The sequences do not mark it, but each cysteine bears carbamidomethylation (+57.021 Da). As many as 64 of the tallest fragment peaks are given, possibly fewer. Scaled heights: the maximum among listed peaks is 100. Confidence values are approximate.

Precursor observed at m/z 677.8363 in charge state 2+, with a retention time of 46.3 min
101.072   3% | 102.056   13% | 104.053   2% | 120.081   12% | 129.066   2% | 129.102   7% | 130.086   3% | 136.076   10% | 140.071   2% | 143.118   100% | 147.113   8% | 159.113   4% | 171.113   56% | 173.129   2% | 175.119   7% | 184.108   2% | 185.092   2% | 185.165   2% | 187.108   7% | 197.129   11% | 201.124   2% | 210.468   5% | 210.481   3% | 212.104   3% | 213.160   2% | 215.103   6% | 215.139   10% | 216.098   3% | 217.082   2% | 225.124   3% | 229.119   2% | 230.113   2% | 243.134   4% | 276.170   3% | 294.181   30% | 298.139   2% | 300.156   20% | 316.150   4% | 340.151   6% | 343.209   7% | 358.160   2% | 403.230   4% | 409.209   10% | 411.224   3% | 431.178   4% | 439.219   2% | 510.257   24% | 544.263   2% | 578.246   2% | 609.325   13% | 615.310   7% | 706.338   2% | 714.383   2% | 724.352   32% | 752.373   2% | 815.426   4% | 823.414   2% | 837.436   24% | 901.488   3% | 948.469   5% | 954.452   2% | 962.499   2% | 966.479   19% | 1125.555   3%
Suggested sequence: QTYFTVPDLDR
Chance of being right: 90%
PTMs: none | Chemical formula: C61H91N15O20 | Mass error: +1.2 ppm | Intensity explained: 11% | Bonds covered: 7 of 10 | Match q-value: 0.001
Peak identities:
a1: 101.072
immonium F: 120.081
immonium Y: 136.076
y1: 175.119
b2-H2O: 212.104
b2: 230.113
y3: 403.230
y5: 615.310
y6: 714.383
y7: 815.426
y8: 962.499
y9: 1125.555
Looks chimeric with: SVSQMAFFDPAR/2 at m/z 678.33, with b2 187.108, y3 343.209, y6 752.373, y7 823.414, y8 954.452

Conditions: This one is from Macrostomum lignano. Protease: trypsin. The instrument in this experiment was Q Exactive; ions were fragmented by HCD.